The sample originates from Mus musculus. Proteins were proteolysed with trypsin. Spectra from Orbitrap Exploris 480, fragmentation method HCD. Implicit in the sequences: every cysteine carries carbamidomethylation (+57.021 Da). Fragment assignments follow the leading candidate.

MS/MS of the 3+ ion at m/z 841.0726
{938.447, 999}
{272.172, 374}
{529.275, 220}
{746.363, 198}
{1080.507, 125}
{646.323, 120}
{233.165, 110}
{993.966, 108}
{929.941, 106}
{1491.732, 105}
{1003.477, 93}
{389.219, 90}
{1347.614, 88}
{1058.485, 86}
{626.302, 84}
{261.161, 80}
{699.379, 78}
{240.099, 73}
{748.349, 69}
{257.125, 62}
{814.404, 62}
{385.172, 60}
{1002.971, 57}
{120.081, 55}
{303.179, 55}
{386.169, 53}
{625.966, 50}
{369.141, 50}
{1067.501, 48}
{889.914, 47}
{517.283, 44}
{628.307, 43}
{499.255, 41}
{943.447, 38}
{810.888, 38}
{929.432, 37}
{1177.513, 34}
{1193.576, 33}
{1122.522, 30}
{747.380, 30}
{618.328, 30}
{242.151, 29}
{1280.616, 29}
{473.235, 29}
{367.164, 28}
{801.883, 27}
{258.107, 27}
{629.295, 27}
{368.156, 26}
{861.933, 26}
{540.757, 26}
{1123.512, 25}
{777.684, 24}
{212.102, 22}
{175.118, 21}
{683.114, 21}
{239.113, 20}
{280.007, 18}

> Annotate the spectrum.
{"120.081": "imm(F)", "175.118": "y1", "212.102": "int. PN", "233.165": "a2", "240.099": "int. QE-H2O", "242.151": "int. LQ", "257.125": "int. QQ", "258.107": "int. QE", "261.161": "b2", "303.179": "y2", "368.156": "int. QQE-H2O", "385.172": "int. EPGT", "386.169": "int. QQE", "389.219": "b3", "499.255": "int. LQQE", "517.283": "b4", "529.275": "y4", "540.757": "y9++", "618.328": "a5", "628.307": "b5-H2O", "629.295": "b5-NH3", "646.323": "b5", "699.379": "y6", "746.363": "y13++", "801.883": "y14-H2O++", "810.888": "y14++", "814.404": "y7", "889.914": "y16++", "929.432": "y17-H2O++", "929.941": "y17-NH3++", "938.447": "y17++", "943.447": "y8", "993.966": "y18-H2O++", "1002.971": "y18++", "1003.477": "y18++ isotope", "1058.485": "y19-NH3++", "1080.507": "y9", "1122.522": "y20-NH3++", "1193.576": "y10", "1280.616": "y11", "1491.732": "y13"}

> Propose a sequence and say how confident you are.
FLQQEPGTEPNSIHEDAVPEQR (99%)

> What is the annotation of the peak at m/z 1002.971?
The ion observed at m/z 1002.971 is y18++. It represents the last 18 residues (EPGTEPNSIHEDAVPEQR), charge 2+.

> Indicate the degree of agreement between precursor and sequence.
The calculated m/z comes out at 841.0700, for an error of +3.1 ppm.